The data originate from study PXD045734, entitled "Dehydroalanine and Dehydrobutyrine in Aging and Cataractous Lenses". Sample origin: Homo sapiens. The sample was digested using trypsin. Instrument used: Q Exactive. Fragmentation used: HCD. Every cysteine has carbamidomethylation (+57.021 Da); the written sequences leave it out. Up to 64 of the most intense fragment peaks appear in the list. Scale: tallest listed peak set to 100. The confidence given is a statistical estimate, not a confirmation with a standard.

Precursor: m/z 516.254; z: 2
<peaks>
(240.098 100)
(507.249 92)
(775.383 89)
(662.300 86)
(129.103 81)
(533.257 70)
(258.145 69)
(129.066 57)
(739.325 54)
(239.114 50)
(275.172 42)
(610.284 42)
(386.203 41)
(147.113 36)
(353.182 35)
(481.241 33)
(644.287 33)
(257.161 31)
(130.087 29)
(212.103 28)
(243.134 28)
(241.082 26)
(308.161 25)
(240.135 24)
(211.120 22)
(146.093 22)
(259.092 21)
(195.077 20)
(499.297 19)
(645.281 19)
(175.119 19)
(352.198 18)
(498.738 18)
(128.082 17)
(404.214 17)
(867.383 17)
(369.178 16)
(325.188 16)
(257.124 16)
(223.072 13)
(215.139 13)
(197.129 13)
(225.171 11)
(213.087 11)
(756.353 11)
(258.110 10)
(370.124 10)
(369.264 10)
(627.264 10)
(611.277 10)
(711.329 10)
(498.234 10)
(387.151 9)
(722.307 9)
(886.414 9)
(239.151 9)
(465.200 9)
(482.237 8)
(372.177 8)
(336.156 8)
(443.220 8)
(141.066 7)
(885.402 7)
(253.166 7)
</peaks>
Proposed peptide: QQLEEEQK
Est. probability: 0.99
PTMs: none | Formula: C42H70N12O18 | Calculated mass: 1030.4931 Da | Explained intensity: 71% | Bonds covered: 6 of 7 | From protein: Ceramide kinase (CERK, Q8TCT0) | Taxon: Homo sapiens
Annotation: 240.098 (b2-NH3), 507.249 (precursor-H2O 2+), 775.383 (y6), 662.300 (y5), 129.103 (y1-H2O), 533.257 (y4), 258.145 (y2-NH3), 739.325 (b6-H2O), 239.114 (b2-H2O), 275.172 (y2), 610.284 (b5-H2O), 386.203 (y3-H2O), 147.113 (y1), 353.182 (b3-NH3), 481.241 (b4-H2O), 644.287 (y5-H2O), 257.161 (y2-H2O), 130.087 (y1-NH3), 243.134 (int LE), 241.082 (int EE-H2O), 259.092 (int EE), 352.198 (b3-H2O), 404.214 (y3), 867.383 (b7-H2O), 257.124 (b2), 215.139 (int LE-CO), 258.110 (int EQ), 387.151 (int EEQ), 886.414 (y7-NH3), 372.177 (int LEE), 443.220 (y7-H2O 2+), 885.402 (b7)